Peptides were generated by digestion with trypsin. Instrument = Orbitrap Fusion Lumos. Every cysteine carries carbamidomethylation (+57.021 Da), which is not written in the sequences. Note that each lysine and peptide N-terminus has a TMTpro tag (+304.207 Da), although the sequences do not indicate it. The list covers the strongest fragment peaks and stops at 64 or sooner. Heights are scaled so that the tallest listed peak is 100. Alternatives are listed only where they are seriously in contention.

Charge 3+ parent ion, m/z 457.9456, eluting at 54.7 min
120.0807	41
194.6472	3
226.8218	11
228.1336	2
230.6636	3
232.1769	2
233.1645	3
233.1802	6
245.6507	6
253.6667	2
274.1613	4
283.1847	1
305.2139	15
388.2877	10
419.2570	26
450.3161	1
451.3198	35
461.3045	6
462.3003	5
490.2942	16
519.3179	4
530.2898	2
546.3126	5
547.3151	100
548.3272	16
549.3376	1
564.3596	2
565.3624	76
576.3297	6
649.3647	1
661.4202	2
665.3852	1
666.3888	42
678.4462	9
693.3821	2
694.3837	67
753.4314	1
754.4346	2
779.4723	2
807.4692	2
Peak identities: 451.3198 (y1 +K); 565.3624 (y2 +N); 283.1847 (y2 2+); 678.4462 (y3 +I); 419.2570 (b1 +N); 490.2942 (b2 +A); 547.3151 (b3 +G); 694.3837 (b4 +F); 807.4692 (b5 +I); 661.4202 (y3-NH3); 530.2898 (b3-NH3); 462.3003 (a2); 519.3179 (a3); 666.3888 (a4); 779.4723 (a5); 228.1336 (int(IN)); 120.0807 (imm. F); 305.2139 (cleaved tag)
What it could be:
- NAGFINK (99%)
Modified residues: only the fixed ones
Elemental formula: C50[13C]14H104N12[15N]4O16
Calculated monoisotopic mass: 1370.8167 Da
Precursor mass error: -1.3 ppm
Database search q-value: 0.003
Stretches of unproven order: none